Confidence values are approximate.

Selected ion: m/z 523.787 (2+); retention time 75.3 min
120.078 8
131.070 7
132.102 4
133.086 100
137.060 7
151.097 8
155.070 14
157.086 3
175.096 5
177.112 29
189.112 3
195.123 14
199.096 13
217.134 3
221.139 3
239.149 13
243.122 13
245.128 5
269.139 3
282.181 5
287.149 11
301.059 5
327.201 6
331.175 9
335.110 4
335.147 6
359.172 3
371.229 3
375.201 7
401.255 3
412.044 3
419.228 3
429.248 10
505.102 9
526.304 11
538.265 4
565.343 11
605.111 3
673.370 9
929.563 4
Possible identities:
1. FPLAPFNQL | 0.90
Theoretical neutral mass: 1045.5597 Da
Bond coverage: 5 of 8
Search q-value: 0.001
Source protein: FAST kinase domain-containing protein 2, mitochondrial (FASTKD2, Q9NYY8)
Position in protein: 511-519
Organism: Homo sapiens
Marked peaks: 132.102 (y1); 245.128 (b2); 429.248 (b4); 526.304 (b5); 673.370 (b6); 217.134 (a2); 401.255 (a4); 120.078 (imm F)

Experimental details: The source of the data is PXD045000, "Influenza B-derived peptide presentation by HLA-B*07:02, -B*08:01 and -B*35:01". Organism of origin: Homo sapiens. Sample details: strain: C1R.B*07:02; material: B-lymphoblastoid cells; genotype: transfected with HLA-B*07:02; treatment: uninfected; extract: HLA class I peptides immunopurified with W6/32 antibody; fraction: pool 6. Protease: none. Which instrument? Q Exactive.